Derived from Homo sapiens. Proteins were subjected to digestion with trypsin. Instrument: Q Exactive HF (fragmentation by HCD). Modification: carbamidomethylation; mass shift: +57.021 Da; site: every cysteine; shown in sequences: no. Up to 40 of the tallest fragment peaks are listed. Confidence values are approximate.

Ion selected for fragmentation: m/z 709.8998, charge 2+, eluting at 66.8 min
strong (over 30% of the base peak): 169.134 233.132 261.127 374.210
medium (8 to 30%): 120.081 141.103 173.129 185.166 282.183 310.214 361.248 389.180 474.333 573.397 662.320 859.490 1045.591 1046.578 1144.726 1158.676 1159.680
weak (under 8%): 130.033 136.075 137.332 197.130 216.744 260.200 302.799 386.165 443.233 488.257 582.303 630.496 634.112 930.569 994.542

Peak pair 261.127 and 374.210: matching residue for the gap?
Observed difference: 113.083. Matching residue: leucine or isoleucine (L/I). Residue mass: 113.084.

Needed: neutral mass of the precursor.
In daltons, 1417.785, from (m/z − 1.00728) × 2.

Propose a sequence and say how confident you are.
M[Oxidation]IISVNGDVITIK, firm, 99%

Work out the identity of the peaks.
b2-CH4SO = 197.130, a2 = 233.132, y2 = 260.200, b2 = 261.127, b3-CH4SO = 310.214, y3 = 361.248, b3 = 374.210, internal-VNGD = 386.165, b4-H2O = 443.233, y4 = 474.333, y5 = 573.397, y8 = 859.490, y10 = 1045.591, y11 = 1158.676, y11 13C = 1159.680

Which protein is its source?
Fatty acid-binding protein, adipocyte (FABP4, P15090), residues 41 to 53.

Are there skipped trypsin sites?
Count: 0.